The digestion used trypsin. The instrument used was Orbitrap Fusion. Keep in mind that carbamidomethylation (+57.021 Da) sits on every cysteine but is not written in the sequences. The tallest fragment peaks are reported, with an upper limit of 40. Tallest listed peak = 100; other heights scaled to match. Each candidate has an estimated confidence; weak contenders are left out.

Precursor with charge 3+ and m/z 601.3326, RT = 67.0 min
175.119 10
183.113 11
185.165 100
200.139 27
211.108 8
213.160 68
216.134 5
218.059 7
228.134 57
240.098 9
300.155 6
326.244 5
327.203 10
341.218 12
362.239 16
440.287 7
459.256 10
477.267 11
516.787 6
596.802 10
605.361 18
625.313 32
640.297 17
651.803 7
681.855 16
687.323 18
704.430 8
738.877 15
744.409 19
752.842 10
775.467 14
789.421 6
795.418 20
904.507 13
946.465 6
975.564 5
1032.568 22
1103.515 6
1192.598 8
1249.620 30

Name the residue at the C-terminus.
K = lysine.

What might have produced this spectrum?
IVLNIGCGAEAVKDSKK (confidence 99%)

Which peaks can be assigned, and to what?
a2: 185.165
LN-CO internal: 200.139
b2: 213.160
SK internal: 216.134
GC internal: 218.059
LN internal: 228.134
EAV internal: 300.155
b3: 326.244
VLN internal: 327.203
LNI internal: 341.218
y3: 362.239
b4: 440.287
y4-H2O: 459.256
y4: 477.267
y10^2: 516.787
y11^2: 596.802
y5: 605.361
y12^2: 625.313
y13^2: 681.855
y6: 704.430
y14^2: 738.877
y7: 775.467
y15^2: 795.418
y8: 904.507
y10: 1032.568
y11: 1192.598
y12: 1249.620

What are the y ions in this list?
y3, y4, y5, y6, y7, y8, y10, y11, y12, y13, y14 and y15.

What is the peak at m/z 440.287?
m/z 440.287 corresponds to b4, i.e. the first 4 residues (IVLN), charge 1+.

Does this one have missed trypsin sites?
The chain stayed uncut after K13 and K16, which makes 2.